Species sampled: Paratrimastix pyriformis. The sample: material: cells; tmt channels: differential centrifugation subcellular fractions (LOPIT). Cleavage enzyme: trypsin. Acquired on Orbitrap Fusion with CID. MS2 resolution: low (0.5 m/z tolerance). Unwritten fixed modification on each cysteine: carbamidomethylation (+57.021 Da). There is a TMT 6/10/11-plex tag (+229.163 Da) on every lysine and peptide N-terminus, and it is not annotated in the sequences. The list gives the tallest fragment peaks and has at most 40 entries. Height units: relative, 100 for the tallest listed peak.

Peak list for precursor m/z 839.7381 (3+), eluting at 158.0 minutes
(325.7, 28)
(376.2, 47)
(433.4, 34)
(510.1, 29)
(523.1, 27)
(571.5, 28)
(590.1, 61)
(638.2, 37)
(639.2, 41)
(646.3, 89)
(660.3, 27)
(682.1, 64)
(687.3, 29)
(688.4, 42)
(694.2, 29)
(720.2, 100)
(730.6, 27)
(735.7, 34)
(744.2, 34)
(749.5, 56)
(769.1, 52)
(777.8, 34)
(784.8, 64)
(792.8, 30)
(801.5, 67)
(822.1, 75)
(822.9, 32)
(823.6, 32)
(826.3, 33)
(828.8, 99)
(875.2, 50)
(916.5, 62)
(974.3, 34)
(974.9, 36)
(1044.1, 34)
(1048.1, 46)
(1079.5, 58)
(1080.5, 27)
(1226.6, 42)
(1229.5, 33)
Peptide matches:
1. FGWDSQNGGIFYFMDM[Oxidation]K (near certain)
Calculated monoisotopic mass: 2516.1910 Da | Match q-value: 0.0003 | Source protein: N-acylglucosamine 2-epimerase (PAPYR_3440, A0ABQ8UMJ9)
Peaks accounted for:
376.2: y1
523.1: y2
638.2: y3
769.1: y4
916.5: y5
1079.5: y6
1226.6: y7
784.8: y11 2+
590.1: b9 2+
646.3: b10 2+
720.2: b11 2+
801.5: b12 2+
875.2: b13 2+
792.8: b12-H2O 2+ or b12-NH3 2+
1080.5: y6 13C